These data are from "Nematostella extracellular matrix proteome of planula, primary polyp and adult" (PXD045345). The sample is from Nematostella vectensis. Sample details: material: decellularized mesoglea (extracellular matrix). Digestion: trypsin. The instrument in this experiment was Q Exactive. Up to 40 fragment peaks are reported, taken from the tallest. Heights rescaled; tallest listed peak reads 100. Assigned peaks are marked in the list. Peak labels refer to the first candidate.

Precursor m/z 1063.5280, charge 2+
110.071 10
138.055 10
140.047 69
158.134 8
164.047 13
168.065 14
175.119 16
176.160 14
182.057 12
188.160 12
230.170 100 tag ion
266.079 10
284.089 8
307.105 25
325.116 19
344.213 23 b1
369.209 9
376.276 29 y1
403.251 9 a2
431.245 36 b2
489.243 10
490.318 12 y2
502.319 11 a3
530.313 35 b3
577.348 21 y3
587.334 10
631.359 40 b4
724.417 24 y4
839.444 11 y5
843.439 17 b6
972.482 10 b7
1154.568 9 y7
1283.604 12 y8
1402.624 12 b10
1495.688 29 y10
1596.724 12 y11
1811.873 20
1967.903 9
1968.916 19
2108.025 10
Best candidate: (+229.16)-NSVTPDEWEDFSNK(+229.16) [99%]
Modified residues: a TMT 6/10/11-plex tag on the N-terminus and a TMT 6/10/11-plex tag on K14
Elemental formula: C88[13C]8H142N20[15N]2O32
Bond coverage: 11 of 13
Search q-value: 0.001
Protein's organism: Nematostella vectensis
Order not shown by the fragments: P5-D6, W8-E9